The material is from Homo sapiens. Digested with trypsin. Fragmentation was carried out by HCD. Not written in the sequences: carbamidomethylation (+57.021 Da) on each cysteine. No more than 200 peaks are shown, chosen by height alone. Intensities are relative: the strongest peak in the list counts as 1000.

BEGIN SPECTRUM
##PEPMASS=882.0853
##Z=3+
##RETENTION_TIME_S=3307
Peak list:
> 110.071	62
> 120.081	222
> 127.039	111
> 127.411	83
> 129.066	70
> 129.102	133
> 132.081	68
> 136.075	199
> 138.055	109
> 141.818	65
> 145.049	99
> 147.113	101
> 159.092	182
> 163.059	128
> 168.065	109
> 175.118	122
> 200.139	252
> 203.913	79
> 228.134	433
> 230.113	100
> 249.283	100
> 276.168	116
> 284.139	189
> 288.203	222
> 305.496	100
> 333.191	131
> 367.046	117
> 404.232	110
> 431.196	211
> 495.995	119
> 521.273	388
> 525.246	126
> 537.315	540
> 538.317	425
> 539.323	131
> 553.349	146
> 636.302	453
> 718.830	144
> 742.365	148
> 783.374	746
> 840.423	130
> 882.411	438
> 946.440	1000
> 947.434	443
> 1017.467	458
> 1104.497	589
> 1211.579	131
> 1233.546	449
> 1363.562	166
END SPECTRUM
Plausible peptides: {"GPLFSHLSSQNIEESAYFDSTWK at M+1": "fairly confident"}
Chemical formula: C120H171N29O39
Theoretical neutral mass: 2642.2289 Da
Bond coverage: 9 of 22
From protein: Zinc transporter ZIP6 (SLC39A6, Q13433)
Measured neutral mass: 2643.234 Da (M+1 peak)
Order taken from the database: G1-E13, S20-T21
Ion assignments: 110.071 -> H immonium; 120.081 -> F immonium; 129.102 -> y1-H2O+; 136.075 -> Y immonium; 147.113 -> y1+; 159.092 -> W immonium; 200.139 -> internal NI-CO; 228.134 -> internal NI; 333.191 -> y2+; 521.273 -> y4+; 636.302 -> y5+; 783.374 -> y6+; 840.423 -> b16-H2O++; 946.440 -> y7+; 1017.467 -> y8+; 1104.497 -> y9+; 1233.546 -> y10+